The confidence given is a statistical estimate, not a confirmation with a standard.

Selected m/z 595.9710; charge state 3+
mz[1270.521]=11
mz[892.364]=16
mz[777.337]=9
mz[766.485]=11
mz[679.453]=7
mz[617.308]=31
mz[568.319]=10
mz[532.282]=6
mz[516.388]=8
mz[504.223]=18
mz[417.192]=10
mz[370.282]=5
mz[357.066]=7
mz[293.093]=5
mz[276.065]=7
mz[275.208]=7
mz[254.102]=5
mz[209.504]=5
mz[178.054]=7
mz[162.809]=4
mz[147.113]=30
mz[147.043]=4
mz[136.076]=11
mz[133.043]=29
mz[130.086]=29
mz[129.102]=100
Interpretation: RMESLC(cam)DQSYKLKK
Match probability: 99%
Calculated monoisotopic mass: 1784.8913 Da | Precursor error: -0.1 ppm | Explained intensity: 86% | Cleavages seen: 10 of 13 | Observed mass: 1784.891 Da | Order taken from the database: R1-E3, K11-L12
Marked peaks:
mz[1270.521]=11 <b(10)>
mz[892.364]=16 <b(7)>
mz[777.337]=9 <b(6)>
mz[766.485]=11 <y(6)>
mz[679.453]=7 <y(5)>
mz[617.308]=31 <b(5)>
mz[568.319]=10 <unknown>
mz[532.282]=6 <unknown>
mz[516.388]=8 <y(4)>
mz[504.223]=18 <b(4)>
mz[417.192]=10 <b(3)>
mz[370.282]=5 <y(3)-H2O>
mz[357.066]=7 <unknown>
mz[293.093]=5 <unknown>
mz[276.065]=7 <internal C(cam)D>
mz[275.208]=7 <y(2)>
mz[254.102]=5 <unknown>
mz[209.504]=5 <unknown>
mz[178.054]=7 <unknown>
mz[162.809]=4 <unknown>
mz[147.113]=30 <y(1)>
mz[147.043]=4 <unknown>
mz[136.076]=11 <Y immonium>
mz[133.043]=29 <C(cam) immonium>
mz[130.086]=29 <y(1)-NH3>
mz[129.102]=100 <y(1)-H2O>

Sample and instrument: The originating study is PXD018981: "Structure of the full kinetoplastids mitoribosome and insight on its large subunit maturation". Organisms in this study: Leishmania tarentolae and Trypanosoma cruzi cruzi. Spectra from Q Exactive.